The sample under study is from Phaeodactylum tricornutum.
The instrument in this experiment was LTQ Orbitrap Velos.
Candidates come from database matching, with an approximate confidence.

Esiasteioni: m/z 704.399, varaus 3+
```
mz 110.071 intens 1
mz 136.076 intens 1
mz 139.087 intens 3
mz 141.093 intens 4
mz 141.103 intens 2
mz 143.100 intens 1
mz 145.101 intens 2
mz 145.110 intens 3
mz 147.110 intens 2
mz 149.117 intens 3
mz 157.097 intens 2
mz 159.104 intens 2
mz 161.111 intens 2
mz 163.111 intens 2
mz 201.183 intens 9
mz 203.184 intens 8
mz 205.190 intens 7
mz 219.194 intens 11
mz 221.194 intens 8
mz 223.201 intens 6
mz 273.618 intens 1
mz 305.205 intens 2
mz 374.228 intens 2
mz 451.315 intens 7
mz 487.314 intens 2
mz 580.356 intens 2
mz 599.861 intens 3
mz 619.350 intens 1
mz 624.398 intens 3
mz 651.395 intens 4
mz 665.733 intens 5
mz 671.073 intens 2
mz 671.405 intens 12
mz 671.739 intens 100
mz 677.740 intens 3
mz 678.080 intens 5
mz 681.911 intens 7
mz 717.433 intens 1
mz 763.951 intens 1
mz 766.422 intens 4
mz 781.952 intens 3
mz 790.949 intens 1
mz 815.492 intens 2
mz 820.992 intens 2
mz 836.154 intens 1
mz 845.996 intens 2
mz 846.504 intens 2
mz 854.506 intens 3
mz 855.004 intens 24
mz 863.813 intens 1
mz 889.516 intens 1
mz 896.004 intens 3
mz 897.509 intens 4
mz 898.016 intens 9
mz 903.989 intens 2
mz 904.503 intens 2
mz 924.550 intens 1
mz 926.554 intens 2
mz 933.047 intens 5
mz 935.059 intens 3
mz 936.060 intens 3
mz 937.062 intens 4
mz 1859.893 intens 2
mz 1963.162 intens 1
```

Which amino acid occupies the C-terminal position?
Residue: lysine (K).

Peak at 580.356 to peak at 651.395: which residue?
The spacing of 71.039 matches alanine (A), whose residue mass is 71.037.

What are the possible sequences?
(+304.21)-S(+79.97)LSQLK(+304.21)DAEK(+304.21)
ID confidence: 0.95
Other possibilities: (+304.21)-SLS(+79.97)QLK(+304.21)DAEK(+304.21) 0.05
The site of the modification is ambiguous.

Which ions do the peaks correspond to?
  451.32 y1
  487.31 b2-H3PO4
  580.36 y2
  599.86 y5^2
  624.40 b6-H3PO4^2
  651.40 y3
  671.74 prec-H3PO4^3
  681.91 b7-H3PO4^2
  717.43 b8-H3PO4^2
  763.95 y8^2
  766.42 y4
  781.95 b9-H3PO4^2
  815.49 b5-H3PO4

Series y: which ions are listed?
y1, y2, y3, y4, y5 and y8.

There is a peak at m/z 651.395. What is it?
m/z 651.395: y3, the last 3 residues (AEK), charge 1+.